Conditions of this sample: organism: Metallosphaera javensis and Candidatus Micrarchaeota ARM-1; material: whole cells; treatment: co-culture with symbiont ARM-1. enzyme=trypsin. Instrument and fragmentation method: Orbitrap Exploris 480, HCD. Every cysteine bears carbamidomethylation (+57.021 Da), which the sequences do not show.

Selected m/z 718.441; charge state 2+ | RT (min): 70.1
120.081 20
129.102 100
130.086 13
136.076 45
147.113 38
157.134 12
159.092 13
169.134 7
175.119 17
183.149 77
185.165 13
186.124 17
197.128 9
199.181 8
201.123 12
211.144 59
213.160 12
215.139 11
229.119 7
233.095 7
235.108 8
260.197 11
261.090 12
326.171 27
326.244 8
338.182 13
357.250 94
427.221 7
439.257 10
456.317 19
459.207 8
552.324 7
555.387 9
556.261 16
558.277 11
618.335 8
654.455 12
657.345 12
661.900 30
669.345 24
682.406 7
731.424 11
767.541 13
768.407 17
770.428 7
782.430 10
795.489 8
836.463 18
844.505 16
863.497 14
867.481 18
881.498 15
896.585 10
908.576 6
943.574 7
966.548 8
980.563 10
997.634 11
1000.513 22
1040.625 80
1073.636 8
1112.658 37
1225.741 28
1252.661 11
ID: LPLDTEIVVVPLK [99%]
PTMs: none
Theoretical neutral mass: 1434.8698 Da
Intensity explained: 61%
Cleavages seen: 12 of 12
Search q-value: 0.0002
Residues whose order the peaks leave open: none
Peaks accounted for: 147.113: y1 | 260.197: y2 | 357.250: y3 | 456.317: y4 | 555.387: y5 | 654.455: y6 | 767.541: y7 | 896.585: y8 | 997.634: y9 | 1112.658: y10 | 1225.741: y11 | 661.900: y12++ | 211.144: b2 | 439.257: b4 | 669.345: b6 | 782.430: b7 | 881.498: b8 | 980.563: b9 | 129.102: y1-H2O | 130.086: y1-NH3 | 183.149: a2 | 169.134: internal-VP-CO | 185.165: internal-IV-CO | 197.128: internal-VP | 201.123: internal-LD-CO | 213.160: internal-IV | 229.119: internal-LD | 326.171: internal-PLD | 427.221: internal-PLDT | 459.207: internal-LDTE | 556.261: internal-PLDTE